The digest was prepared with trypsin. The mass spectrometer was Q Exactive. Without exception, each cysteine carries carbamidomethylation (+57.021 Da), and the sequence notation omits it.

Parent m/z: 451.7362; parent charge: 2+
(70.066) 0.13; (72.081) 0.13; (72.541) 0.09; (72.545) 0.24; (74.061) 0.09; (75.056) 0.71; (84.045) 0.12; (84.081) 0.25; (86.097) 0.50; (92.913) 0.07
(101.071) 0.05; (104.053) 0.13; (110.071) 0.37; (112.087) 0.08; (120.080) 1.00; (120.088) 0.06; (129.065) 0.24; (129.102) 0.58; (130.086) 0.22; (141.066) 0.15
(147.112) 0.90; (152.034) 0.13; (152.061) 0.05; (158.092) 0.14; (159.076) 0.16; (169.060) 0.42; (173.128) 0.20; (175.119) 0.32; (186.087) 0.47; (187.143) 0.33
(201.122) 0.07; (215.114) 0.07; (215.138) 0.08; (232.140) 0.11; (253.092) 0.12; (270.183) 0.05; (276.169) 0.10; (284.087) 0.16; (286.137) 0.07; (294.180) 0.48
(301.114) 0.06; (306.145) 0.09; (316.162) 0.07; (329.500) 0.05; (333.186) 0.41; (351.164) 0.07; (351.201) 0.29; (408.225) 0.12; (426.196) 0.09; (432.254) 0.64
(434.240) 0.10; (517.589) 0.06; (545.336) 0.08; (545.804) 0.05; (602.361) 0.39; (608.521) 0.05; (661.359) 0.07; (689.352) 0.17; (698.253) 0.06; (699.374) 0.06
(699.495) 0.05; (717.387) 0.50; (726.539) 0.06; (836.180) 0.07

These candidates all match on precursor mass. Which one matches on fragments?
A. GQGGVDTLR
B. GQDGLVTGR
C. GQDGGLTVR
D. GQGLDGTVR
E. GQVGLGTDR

Answer B: GQDGLVTGR. For the b and y ions, the match counts are 3 for A, 9 for B, 6 for C, 4 for D and 3 for E.

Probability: 99%
Peak labels:
175.119	y1
232.140	y2
333.186	y3
432.254	y4
545.336	y5
602.361	y6
717.387	y7
186.087	b2
301.114	b3
215.114	y2-NH3
316.162	y3-NH3
699.374	y7-H2O
169.060	b2-NH3
284.087	b3-NH3
158.092	a2
286.137	int. DGL
72.081	V immonium
74.061	T immonium
84.045	Q-NH3 immonium
86.097	L/I immonium
101.071	Q immonium
112.087	R-NH3 immonium